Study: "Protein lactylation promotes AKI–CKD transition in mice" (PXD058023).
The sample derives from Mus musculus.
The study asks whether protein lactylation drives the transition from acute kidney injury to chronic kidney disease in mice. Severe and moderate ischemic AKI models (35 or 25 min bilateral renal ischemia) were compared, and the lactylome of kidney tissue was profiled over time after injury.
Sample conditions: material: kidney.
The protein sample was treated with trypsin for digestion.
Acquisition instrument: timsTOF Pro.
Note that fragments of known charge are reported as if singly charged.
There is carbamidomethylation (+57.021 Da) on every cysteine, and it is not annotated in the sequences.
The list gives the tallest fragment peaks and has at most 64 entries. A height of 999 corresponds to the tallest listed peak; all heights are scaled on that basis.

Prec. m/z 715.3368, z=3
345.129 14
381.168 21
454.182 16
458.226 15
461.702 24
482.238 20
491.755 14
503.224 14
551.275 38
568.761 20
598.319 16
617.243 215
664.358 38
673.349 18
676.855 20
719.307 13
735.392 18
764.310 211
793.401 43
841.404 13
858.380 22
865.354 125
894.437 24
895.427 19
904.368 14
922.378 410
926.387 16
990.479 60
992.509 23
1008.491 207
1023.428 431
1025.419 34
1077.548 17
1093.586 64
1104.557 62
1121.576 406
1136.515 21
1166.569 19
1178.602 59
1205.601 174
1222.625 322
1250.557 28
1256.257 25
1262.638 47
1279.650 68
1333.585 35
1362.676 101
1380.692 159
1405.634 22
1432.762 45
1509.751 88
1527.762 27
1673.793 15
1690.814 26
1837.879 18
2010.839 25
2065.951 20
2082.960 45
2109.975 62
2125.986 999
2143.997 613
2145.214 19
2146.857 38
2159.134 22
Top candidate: GWHAVIETNLTGTFYM(+15.99)CK [high]
Modified residues: oxidation on M16
Elemental formula: C96H142N24O28S2
Theoretical neutral mass: 2142.9867 Da
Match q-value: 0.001
Source protein: Peroxisomal trans-2-enoyl-CoA reductase (Pecr, Q99MZ7)
Order not shown by the fragments: G1-H3, A4-V5, M16-K18
Marked peaks: 381.17 is b(3); 454.18 is y(3); 458.23 is int(IETN); 551.28 is b(5); 568.76 is y(9)^2+; 617.24 is y(4); 664.36 is b(6); 764.31 is y(5); 793.40 is b(7); 858.38 is y(7)-64; 865.35 is y(6); 904.37 is y(7)-18; 922.38 is y(7); 990.48 is b(9)-18; 1008.49 is b(9); 1023.43 is y(8); 1093.59 is a(10); 1104.56 is b(10)-17; 1121.58 is b(10); 1136.52 is y(9); 1205.60 is b(11)-17; 1222.63 is b(11); 1250.56 is y(10); 1279.65 is b(12); 1333.59 is y(11)-18; 1362.68 is b(13)-18; 1380.69 is b(13); 1509.75 is b(14)-18; 1527.76 is b(14); 1673.79 is b(15)-17; 1690.81 is b(15); 2144.00 is parent